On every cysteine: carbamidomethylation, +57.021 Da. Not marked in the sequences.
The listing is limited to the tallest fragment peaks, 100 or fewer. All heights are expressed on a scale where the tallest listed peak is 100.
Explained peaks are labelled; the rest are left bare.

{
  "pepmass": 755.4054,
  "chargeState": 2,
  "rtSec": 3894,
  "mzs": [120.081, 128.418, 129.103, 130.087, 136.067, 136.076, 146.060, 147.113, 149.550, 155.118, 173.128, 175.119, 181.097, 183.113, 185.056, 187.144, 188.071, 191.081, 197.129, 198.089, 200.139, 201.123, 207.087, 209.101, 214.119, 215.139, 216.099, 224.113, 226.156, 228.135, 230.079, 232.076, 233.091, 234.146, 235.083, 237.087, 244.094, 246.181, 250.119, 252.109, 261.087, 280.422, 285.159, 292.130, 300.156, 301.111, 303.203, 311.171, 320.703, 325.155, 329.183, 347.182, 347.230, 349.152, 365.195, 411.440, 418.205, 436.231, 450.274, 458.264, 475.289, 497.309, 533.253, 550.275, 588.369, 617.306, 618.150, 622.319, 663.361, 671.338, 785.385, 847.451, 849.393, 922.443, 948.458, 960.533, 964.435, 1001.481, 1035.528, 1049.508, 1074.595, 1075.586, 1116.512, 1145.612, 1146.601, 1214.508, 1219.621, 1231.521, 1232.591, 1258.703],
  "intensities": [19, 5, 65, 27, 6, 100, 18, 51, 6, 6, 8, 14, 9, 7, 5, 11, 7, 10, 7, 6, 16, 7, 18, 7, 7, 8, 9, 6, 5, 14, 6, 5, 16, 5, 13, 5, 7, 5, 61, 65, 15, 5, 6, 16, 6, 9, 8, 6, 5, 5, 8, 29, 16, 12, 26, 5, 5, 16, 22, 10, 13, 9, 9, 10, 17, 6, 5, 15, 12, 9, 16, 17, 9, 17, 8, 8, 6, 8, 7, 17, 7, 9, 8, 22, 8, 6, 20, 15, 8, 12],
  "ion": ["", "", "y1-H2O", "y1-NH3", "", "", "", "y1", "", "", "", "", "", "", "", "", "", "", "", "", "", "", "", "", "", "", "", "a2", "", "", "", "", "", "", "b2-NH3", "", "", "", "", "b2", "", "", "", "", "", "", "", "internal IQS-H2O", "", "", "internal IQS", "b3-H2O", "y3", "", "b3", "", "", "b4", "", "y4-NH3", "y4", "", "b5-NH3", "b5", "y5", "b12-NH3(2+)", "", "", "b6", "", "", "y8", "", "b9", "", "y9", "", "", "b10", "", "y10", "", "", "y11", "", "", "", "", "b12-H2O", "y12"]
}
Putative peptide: HNLANISGDIQSIK 0.99
Formula: C64H108N20O22
Theoretical neutral mass: 1508.7947 Da
Share of listed intensity explained: 41%
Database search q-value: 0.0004
Neutral mass: 1508.796 Da

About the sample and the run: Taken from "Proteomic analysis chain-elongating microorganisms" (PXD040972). Experimental condition: organism: Clostridium kluyveri-dominated enrichment culture; material: cell pellet; medium: mineral medium. The enzyme used for digestion was trypsin. Precursors were fragmented using HCD; instrument: Q Exactive.